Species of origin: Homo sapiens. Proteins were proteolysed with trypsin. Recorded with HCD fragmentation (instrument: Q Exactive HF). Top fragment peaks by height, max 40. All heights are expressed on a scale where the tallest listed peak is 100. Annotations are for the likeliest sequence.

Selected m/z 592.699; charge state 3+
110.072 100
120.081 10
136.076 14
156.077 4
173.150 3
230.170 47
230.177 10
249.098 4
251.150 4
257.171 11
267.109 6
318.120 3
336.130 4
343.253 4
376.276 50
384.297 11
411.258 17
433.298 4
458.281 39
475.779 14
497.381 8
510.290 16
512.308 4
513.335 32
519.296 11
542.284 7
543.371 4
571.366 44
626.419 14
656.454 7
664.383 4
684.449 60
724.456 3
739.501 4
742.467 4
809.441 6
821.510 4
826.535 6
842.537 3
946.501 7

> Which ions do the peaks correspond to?
376.276 y1 | 513.335 y2 | 257.171 y2 2+ | 626.419 y3 | 739.501 y4 | 826.535 y5 | 343.253 b1 | 458.281 b2 | 571.366 b3 | 684.449 b4 | 821.510 b5 | 411.258 b5 2+ | 475.779 b6 2+ | 519.296 b7 2+ | 510.290 b7-H2O 2+ | 543.371 a3 | 656.454 a4 | 249.098 internal HE-H2O | 251.150 internal IH | 267.109 internal HE | 110.072 immonium H | 230.170 whole tag

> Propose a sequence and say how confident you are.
{"[TMT6plex]-LDLIHESILHK[TMT6plex]": "very strong, 99%"}

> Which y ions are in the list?
y1, y2, y3, y4 and y5.

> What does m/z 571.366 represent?
The m/z 571.366 peak is b3, meaning the first 3 residues (LDL), charge 1+.

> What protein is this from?
Eukaryotic translation initiation factor 4 gamma 2 (EIF4G2, P78344), residues 220 to 230.

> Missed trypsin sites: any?
Zero.